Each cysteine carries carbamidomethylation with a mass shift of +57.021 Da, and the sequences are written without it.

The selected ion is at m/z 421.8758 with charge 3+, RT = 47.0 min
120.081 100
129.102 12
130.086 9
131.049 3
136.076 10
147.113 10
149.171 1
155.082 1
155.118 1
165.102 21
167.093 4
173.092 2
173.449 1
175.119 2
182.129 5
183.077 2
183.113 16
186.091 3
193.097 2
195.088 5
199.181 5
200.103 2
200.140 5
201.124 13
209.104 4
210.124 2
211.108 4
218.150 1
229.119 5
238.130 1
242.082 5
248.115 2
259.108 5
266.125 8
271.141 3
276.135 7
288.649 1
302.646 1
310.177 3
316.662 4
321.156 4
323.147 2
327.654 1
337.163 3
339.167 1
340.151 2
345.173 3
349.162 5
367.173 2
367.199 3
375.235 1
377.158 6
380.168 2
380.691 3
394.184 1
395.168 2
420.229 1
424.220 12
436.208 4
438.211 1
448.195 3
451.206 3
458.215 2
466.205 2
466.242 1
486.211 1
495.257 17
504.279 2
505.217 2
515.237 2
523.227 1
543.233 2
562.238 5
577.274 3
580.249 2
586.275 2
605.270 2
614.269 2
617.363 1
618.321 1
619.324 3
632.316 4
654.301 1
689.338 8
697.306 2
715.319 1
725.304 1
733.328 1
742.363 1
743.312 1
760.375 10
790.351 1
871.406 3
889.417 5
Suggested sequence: FQVEAGHAGGYK [99%]
PTMs: none | Precursor mass error: +0.9 ppm | Bond coverage: 10 of 11 | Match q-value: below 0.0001 | Species: Fusobacterium nucleatum | Observed mass: 1262.606 Da | Stretches of unproven order: F1-Q2
Peak labels: 120.08: imm. F, 129.10: y1-H2O, 130.09: y1-NH3, 136.08: imm. Y, 147.11: y1, 167.09: int(GH-CO), 195.09: int(GH), 201.12: int(VE-CO), 209.10: int(HA), 211.11: int(VE-H2O), 229.12: int(VE), 259.11: b2-NH3, 266.13: int(AGH), 276.14: b2, 310.18: y2, 316.66: y6++, 323.15: int(GHAG), 337.16: int(AGHA), 345.17: y7++, 367.20: y3, 380.69: y8++, 395.17: int(EAGH), 424.22: y4, 436.21: y9-H2O++, 495.26: y5, 689.34: y7, 760.38: y8, 871.41: y9-H2O, 889.42: y9

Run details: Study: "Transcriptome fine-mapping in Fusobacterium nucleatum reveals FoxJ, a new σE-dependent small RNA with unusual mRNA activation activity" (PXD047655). This sample is of Fusobacterium nucleatum subsp. nucleatum ATCC 23726 origin. Recorded for this sample: strain: ATCC 23726; material: cells; genome: NZ_CP028109.1. Proteins were digested with trypsin. Spectra were recorded on Orbitrap Fusion using HCD fragmentation.